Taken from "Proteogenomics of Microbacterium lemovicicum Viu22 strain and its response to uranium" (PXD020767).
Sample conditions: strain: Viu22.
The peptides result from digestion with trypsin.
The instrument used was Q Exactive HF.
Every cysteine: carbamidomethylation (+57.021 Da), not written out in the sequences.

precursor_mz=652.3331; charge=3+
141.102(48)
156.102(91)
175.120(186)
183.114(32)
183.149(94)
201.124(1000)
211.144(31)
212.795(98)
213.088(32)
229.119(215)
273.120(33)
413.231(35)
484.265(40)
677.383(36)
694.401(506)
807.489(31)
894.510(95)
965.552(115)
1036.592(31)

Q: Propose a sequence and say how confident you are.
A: DIETTGNTSAASIPLATHR
Confidence: 0.99

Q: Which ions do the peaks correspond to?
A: 175.120 y1, 183.149 int. IP-CO, 201.124 a2, 211.144 int. IP, 229.119 b2, 273.120 int. TGN, 413.231 y3, 484.265 y4, 677.383 y6-NH3, 694.401 y6, 807.489 y7, 894.510 y8, 965.552 y9, 1036.592 y10

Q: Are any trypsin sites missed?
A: Zero.